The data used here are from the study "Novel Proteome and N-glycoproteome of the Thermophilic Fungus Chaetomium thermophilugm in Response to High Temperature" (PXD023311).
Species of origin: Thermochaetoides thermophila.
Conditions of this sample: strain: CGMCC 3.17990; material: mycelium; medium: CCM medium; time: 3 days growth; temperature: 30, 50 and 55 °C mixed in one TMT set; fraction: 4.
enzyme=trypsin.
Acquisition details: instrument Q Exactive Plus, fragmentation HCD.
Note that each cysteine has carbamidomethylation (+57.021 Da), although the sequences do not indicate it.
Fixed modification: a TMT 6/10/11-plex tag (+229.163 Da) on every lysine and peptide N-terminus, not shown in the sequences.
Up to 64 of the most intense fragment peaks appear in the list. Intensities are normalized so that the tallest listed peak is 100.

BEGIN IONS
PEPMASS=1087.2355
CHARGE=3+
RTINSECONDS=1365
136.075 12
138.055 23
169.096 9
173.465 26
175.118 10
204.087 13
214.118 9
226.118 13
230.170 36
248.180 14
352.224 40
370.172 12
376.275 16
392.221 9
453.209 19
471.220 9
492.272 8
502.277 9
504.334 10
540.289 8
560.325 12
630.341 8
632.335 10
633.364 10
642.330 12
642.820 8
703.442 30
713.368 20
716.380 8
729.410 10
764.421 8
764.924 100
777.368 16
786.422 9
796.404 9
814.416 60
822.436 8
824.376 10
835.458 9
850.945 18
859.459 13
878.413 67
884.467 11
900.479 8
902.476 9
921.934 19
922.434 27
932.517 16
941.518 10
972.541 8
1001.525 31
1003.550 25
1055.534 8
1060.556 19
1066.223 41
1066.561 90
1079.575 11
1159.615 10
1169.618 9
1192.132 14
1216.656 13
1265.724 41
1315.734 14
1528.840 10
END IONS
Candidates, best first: {"M[Oxidation]AEEATPGSQTLVGNGGVVNVAGGN[Deamidated]GNKR": "good"}
Elemental formula: C129[13C]8H229N39[15N]2O48S
Calculated mass: 3258.6668 Da
Precursor error: +5.5 ppm
Bonds covered: 9 of 28
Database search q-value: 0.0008
Species: Chaetomium thermophilum
Measured neutral mass: 3258.685 Da
Fragment ions:
y14++: 764.924
b6: 878.413
b6-CH4SO: 814.416
y4++: 352.224
whole tag: 230.170
y4: 703.442
y8: 1003.550
b5-CH4SO: 713.368
y7: 932.517
b5: 777.368
y11: 1315.734
y10: 1216.656
internal PGSQ: 370.172
b4-CH4SO: 642.330
y1: 175.118
y14: 1528.840
internal GGV: 214.118
internal PGSQT: 471.220
y8++: 502.277